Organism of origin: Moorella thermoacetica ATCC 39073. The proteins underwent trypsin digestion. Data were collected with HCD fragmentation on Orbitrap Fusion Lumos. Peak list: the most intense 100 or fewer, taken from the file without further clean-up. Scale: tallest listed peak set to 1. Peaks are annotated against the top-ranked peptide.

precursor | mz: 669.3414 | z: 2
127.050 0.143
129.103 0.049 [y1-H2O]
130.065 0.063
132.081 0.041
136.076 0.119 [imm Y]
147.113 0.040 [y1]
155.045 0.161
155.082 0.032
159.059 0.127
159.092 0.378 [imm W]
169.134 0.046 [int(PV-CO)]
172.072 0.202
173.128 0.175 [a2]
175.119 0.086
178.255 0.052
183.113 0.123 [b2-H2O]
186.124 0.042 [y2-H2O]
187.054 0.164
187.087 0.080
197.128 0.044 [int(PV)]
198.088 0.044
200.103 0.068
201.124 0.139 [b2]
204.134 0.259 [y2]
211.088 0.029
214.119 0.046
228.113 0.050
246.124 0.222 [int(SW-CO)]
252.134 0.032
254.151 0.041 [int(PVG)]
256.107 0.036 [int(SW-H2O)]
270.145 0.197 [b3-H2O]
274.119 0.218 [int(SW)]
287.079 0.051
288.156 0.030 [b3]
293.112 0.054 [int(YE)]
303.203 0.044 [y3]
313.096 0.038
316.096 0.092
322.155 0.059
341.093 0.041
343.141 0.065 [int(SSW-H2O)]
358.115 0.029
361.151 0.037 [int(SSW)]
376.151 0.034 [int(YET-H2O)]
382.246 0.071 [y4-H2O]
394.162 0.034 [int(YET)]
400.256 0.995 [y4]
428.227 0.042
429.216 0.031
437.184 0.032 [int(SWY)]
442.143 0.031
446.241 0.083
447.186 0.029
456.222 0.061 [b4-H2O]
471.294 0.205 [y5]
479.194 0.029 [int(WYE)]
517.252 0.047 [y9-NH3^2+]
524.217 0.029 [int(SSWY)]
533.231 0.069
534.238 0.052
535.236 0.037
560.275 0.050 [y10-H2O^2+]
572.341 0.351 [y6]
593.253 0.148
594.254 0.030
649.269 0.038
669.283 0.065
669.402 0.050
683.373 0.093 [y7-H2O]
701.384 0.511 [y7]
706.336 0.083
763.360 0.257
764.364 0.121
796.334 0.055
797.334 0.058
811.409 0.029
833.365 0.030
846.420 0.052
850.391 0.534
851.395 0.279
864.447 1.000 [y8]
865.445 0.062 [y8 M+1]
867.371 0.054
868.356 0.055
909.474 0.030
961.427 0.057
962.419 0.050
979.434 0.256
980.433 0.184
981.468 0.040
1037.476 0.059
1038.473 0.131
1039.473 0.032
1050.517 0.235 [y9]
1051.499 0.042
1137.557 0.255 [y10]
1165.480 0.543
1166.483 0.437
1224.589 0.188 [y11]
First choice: LSSWYETAPVGK
Certainty: fair
Runners-up: ISSWYETAPVGK (speculative)
These differ only by I and L, which have the same mass.
Neutral mass: 1336.668 Da